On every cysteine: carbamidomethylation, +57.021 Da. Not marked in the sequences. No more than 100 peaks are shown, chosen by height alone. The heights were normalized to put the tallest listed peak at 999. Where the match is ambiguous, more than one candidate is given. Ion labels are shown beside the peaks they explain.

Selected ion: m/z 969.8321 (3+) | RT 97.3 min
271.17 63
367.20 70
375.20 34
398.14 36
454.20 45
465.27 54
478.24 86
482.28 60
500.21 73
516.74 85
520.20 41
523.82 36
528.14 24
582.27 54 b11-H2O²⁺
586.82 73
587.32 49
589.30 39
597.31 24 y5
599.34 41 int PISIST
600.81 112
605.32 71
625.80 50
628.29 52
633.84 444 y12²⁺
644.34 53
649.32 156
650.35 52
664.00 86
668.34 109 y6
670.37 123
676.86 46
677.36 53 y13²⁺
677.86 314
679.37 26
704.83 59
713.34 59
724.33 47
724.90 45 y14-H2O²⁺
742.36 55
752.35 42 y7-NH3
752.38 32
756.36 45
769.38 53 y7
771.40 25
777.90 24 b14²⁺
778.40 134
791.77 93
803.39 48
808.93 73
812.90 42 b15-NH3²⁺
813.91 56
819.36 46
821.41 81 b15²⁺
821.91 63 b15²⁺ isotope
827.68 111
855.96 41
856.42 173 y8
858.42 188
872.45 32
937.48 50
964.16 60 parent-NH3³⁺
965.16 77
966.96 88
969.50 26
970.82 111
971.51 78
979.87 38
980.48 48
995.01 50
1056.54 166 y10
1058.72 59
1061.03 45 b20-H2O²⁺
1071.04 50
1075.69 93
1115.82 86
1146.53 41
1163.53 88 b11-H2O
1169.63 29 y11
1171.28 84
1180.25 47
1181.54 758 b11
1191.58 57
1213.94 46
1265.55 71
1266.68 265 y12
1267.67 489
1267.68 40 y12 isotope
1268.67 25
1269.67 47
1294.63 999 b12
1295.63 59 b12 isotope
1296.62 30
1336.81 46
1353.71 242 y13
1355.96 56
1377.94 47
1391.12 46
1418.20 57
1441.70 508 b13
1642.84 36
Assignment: (pyro)-QLSQDKPSEANIFLSPISISTAFAMTK, 90%
PTMs: cyclisation to pyroglutamate on the N-terminus
Chemical formula: C130H207N31O42S
Monoisotopic mass: 2906.4736 Da
Error: +0.3 ppm
Share of listed intensity explained: 46%
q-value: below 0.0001
Protein: Antithrombin-III (LOC106613587, A0A1S3T4H3)
Stretches of unproven order: Q1-N11, S18-I19, F23-K27

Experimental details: Digestion of the proteins employed trypsin. Instrument = timsTOF Pro.